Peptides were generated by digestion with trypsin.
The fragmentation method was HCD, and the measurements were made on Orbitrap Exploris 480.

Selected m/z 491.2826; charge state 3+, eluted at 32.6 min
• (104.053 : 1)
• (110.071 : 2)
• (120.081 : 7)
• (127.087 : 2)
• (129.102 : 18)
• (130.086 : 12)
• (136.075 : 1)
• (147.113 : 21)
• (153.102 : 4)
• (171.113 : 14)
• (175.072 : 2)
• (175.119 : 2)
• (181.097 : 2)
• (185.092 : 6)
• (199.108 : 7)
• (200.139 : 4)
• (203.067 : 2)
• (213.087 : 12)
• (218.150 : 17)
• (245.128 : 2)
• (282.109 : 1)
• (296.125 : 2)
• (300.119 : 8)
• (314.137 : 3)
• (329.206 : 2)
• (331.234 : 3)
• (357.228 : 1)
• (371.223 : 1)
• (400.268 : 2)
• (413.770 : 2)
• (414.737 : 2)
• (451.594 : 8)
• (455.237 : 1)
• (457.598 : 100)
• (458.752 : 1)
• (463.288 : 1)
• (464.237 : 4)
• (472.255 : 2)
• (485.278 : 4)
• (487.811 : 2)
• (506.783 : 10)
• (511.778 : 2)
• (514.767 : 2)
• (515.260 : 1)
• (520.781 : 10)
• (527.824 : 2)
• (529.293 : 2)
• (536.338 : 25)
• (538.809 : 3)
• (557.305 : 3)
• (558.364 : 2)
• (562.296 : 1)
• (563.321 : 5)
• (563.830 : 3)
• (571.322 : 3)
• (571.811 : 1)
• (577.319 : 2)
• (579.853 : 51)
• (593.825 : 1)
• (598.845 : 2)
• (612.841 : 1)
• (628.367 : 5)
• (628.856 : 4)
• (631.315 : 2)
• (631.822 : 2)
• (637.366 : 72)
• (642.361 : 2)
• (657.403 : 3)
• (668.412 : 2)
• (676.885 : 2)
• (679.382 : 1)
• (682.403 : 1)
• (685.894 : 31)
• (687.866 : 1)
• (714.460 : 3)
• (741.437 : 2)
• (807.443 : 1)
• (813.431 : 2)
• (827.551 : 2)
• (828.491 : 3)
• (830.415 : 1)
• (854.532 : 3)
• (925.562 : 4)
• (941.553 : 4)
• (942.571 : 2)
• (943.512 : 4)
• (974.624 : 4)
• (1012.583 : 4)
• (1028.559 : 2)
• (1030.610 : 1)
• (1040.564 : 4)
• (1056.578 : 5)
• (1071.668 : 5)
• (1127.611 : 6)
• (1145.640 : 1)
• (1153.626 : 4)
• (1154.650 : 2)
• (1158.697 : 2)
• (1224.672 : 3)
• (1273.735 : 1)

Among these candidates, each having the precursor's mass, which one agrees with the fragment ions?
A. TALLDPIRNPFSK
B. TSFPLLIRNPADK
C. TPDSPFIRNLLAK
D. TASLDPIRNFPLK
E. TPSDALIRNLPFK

Which one? C, TPDSPFIRNLLAK. b and y ions that find a matching peak: 3 for A, 2 for B, 18 for C, 2 for D and 7 for E.

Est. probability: 99%
Assigned peaks: imm F = 120.081 | y1-H2O = 129.102 | y1-NH3 = 130.086 | y1 = 147.113 | a2 = 171.113 | DS-CO internal = 175.072 | b2-H2O = 181.097 | SP internal = 185.092 | b2 = 199.108 | y2-H2O = 200.139 | DS internal = 203.067 | PD internal = 213.087 | y2 = 218.150 | PF internal = 245.128 | PDS-H2O internal = 282.109 | b3-H2O = 296.125 | PDS internal = 300.119 | b3 = 314.137 | y3 = 331.234 | y12^3 = 457.598 | prec-H2O^3 = 485.278 | y8^2 = 487.811 | b9^2 = 514.767 | y9-NH3^2 = 527.824 | y9^2 = 536.338 | y5 = 558.364 | b10-H2O^2 = 562.296 | y10^2 = 579.853 | y11-H2O^2 = 628.367 | y11-NH3^2 = 628.856 | y11^2 = 637.366 | y12-H2O^2 = 676.885 | y12^2 = 685.894 | y6 = 714.460 | PFIRNL internal = 741.437 | y7 = 827.551 | y8 = 974.624 | y9 = 1071.668 | y10 = 1158.697 | y11 = 1273.735